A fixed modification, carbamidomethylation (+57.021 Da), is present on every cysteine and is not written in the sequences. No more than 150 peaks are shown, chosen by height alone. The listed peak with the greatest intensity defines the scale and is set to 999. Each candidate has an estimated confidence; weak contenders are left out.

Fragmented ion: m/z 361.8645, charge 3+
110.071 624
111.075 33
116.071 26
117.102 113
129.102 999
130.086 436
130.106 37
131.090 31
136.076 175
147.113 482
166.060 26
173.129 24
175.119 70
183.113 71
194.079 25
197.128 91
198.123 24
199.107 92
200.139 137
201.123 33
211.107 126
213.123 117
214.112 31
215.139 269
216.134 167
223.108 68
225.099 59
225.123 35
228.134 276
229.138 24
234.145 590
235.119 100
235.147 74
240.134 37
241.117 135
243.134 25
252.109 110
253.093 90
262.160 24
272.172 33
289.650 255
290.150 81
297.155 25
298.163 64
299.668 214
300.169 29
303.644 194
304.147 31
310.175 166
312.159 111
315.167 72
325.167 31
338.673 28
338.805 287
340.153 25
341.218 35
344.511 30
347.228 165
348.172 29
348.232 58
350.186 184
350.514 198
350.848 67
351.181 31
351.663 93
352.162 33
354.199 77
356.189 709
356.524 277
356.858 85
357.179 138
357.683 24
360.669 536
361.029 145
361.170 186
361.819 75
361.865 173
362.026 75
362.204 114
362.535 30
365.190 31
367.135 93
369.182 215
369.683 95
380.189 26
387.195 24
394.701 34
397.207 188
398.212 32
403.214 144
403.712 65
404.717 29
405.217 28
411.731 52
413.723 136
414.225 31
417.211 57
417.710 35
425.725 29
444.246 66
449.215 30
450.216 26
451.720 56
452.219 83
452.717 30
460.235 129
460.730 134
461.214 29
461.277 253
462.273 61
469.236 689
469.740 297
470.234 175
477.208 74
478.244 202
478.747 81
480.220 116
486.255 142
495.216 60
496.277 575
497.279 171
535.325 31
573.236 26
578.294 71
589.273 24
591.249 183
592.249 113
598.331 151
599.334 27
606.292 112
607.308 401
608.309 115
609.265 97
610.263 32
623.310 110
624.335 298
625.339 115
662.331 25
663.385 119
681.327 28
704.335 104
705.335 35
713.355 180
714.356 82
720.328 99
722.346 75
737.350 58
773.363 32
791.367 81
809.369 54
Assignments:
110.071,immonium H
111.075,immonium H iso1
129.102,y1-H2O
130.086,y1-NH3
130.106,y1-H2O iso1
131.090,y1-NH3 iso1
147.113,y1
173.129,internal IS-CO
183.113,internal IS-H2O
200.139,internal NI-CO
201.123,internal IS
215.139,internal EL-CO
216.134,y2-H2O
225.099,internal DH-CO
225.123,internal EL-H2O
228.134,internal NI
229.138,internal NI iso1
234.145,y2
235.119,b4-NH3++
235.147,y2 iso1
240.134,b2-H2O
241.117,b2-NH3
243.134,internal EL
252.109,internal HN
253.093,internal DH
297.155,internal NIS-H2O
299.668,y5++
300.169,y5++ iso1
303.644,b5-NH3++
304.147,b5-NH3++ iso1
312.159,b5++
315.167,internal NIS
347.228,y3
348.172,y6-H2O++
348.232,y3 iso1
354.199,b3-NH3
356.189,precursor-NH3+++
356.524,precursor-NH3+++ iso1
356.858,precursor-NH3+++ iso2
357.179,y6++
357.683,y6++ iso1
361.865,precursor+++
365.190,internal HNI
367.135,internal DHN
369.182,b6++
369.683,b6++ iso1
413.723,y7++
414.225,y7++ iso1
417.211,b7-NH3++
417.710,b7-NH3++ iso1
425.725,b7++
444.246,y4-NH3
460.235,b8-H2O++
460.730,b8-NH3++
461.277,y4
469.236,b8++
469.740,b8++ iso1
478.244,y8++
478.747,y8++ iso1
480.220,internal LDHN
486.255,b4
495.216,internal ELDH
598.331,y5
599.334,y5 iso1
606.292,b5-NH3
623.310,b5
713.355,y6
714.356,y6 iso1
720.328,b6-NH3
737.350,b6
Peptide call: KELDHNISK (high)
Mods: none
Monoisotopic mass: 1082.5720 Da
Precursor mass error: -0.3 ppm
Protein's organism: Homo sapiens
Neutral mass: 1082.572 Da

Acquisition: The analysed material came from Homo sapiens. Dissociation method: HCD.